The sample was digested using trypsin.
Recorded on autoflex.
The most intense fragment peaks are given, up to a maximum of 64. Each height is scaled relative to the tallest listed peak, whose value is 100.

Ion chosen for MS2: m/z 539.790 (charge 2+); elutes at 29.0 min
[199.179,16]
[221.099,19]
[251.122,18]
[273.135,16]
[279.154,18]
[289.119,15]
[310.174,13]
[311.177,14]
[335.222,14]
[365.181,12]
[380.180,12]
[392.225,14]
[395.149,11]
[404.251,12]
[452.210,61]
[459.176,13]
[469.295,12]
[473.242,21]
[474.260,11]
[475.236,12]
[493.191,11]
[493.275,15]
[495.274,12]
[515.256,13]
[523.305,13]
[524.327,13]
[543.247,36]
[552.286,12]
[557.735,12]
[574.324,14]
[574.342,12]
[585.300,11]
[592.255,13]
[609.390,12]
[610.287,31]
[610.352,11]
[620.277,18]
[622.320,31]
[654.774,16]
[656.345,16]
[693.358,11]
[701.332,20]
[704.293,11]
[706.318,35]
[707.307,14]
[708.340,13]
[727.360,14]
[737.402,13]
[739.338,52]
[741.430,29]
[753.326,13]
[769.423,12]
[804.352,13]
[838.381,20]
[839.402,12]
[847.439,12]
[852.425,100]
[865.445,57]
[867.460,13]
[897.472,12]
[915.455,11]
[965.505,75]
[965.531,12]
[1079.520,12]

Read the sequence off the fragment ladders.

The precursor appears at m/z 539.790 with charge 2+; its neutral mass is 1077.565 Da.

Stepping through the y ions from the C-terminus, beginning from water plus a proton (19.018):
y2 310.174: +291.156 = a gap that could be K + Y
y3 473.242: +163.068 = Y
y4 610.287: +137.045 = H
y5 739.338: +129.051 = E
y6 852.425: +113.087 = L/I
y7 965.505: +113.080 = L/I
Gap from the last y ion to MH+: 113.07 = L/I

From the N-terminus, the b series, with one proton (1.007) as its origin:
b(n) 469.295: +468.288 = unidentified residues
b(n) 769.423: +300.128 = a gap that could be H + Y, or N + W
From the final b ion to the full peptide (MH+, water subtracted): 291.14 = a gap that could be K + Y, or Q + Y

Together the steps give LLLEHY{291.156}, with each open stretch written as its mass. Leu and Ile weigh the same, so both are written L.

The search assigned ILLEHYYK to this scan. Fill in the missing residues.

YK accounts for the 291.156 gap (calc. 291.158).
Whole peptide: calculated 1077.586 Da, measured 1077.565.

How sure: 0.90
Assigned peaks:
199.179,a(2)
310.174,y(2)
469.295,b(4)
473.242,y(3)
474.260,y(7)-18^2
493.275,LLEH internal
610.287,y(4)
739.338,y(5)
741.430,a(6)
769.423,b(6)
852.425,y(6)
965.505,y(7)